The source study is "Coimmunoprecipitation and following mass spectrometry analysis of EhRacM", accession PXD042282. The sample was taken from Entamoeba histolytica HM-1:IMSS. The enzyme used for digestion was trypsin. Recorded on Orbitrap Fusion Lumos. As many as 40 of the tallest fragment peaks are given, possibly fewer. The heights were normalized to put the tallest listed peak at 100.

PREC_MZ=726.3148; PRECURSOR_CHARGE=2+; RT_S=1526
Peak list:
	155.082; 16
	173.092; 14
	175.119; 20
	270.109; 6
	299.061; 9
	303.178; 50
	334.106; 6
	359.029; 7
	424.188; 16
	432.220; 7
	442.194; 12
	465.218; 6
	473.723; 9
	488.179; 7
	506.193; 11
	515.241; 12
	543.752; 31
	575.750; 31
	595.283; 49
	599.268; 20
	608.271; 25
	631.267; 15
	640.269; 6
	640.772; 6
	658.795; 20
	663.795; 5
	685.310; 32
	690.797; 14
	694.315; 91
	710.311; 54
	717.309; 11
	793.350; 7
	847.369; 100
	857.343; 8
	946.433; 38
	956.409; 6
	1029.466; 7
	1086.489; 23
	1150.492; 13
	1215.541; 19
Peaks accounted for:
- 175.119: y1
- 303.178: y2
- 432.220: y3
- 595.283: y4
- 710.311: y5
- 847.369: y6
- 424.188: y6^2
- 946.433: y7
- 473.723: y7^2
- 1150.492: y9
- 575.750: y9^2
- 640.269: y10^2
- 690.797: y11^2
- 173.092: b2
- 506.193: b5
- 857.343: b8
- 1086.489: y9-CH4SO
- 543.752: y9-CH4SO^2
- 1215.541: y10-CH4SO
- 608.271: y10-CH4SO^2
- 631.267: y10-H2O^2
- 658.795: y11-CH4SO^2
- 155.082: b2-H2O
- 442.194: b5-CH4SO
- 488.179: b5-H2O
- 793.350: b8-CH4SO
- 956.409: b9-CH4SO
- 694.315: parent-CH4SO^2
- 717.309: parent-H2O^2
- 334.106: internal-EGM[Oxidation]
- 640.772: y10^2 iso1
Rank 1: ATEGM[Oxidation]VHDYEQR
P(correct): 99%
Modifications: oxidation on M5 | Molecular formula: C59H90N18O23S | Monoisotopic mass: 1450.6147 Da | Error: +0.2 ppm | Share of listed intensity explained: 87% | Cleavages seen: 10 of 11 | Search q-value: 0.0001 | From protein: Calponin homology domain protein, putative (EHI_199000, C4LWU6) | Measured neutral mass: 1450.615 Da | Order not shown by the fragments: G4-M5